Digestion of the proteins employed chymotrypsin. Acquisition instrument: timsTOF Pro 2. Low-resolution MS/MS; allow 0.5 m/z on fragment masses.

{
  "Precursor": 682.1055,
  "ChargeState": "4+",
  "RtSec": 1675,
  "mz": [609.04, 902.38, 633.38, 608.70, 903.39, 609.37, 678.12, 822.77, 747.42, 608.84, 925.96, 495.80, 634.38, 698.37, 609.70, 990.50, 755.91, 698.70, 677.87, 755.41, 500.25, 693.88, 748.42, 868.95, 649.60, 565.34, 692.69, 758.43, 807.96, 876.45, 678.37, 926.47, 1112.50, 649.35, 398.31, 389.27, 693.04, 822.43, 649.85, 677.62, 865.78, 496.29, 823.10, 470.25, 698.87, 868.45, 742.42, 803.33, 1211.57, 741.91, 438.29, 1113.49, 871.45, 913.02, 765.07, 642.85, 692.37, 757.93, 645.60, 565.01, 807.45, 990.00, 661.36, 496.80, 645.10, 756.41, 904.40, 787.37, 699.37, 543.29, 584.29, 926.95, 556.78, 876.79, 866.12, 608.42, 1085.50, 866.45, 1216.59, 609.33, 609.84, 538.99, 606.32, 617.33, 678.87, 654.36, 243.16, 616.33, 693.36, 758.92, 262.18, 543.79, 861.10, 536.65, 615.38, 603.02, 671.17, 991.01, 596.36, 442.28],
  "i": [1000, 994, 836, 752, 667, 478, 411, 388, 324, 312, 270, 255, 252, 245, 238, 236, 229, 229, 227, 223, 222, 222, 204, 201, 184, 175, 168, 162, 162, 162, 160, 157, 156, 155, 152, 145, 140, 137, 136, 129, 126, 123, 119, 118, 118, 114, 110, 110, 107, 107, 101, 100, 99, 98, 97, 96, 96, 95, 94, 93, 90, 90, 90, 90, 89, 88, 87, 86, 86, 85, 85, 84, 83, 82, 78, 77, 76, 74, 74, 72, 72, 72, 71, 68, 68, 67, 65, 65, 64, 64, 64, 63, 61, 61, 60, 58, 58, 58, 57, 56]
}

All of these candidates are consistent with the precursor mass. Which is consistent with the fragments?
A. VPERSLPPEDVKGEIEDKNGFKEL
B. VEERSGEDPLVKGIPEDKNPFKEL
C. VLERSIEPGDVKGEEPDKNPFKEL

B, namely VEERSGEDPLVKGIPEDKNPFKEL.

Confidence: confident, 99%
Assignments: y3 +KEL (389.27) | y5 +PF (633.38) | y6 +N (747.42) | y8 +DK (990.50) | y10 +PE (1216.59) | y12^2 +GI (693.88) | y13^2 +K (757.93) | y14^2 +V (807.45) | b7 (787.37) | b8 +D (902.38) | b10 +PL (1112.50) | b10^2 (556.78) | b11 +V (1211.57) | b11^2 (606.32) | b13^2 +KG (698.87) | b14^2 +I (755.41) | b16^2 +PE (868.45) | b17^2 +D (925.96) | b18^2 +K (990.00) | b22^3 (822.77) | y2-H2O (243.16) | y5-H2O (615.38) | y5-NH3 (616.33) | b5-NH3 (584.29) | y16^3 or y10^2 (608.70) | p-H2O^4 (677.87) | y5 iso1 (634.38) | y6 iso1 (748.42) | b8 iso1 (903.39) | b10 iso1 (1113.49)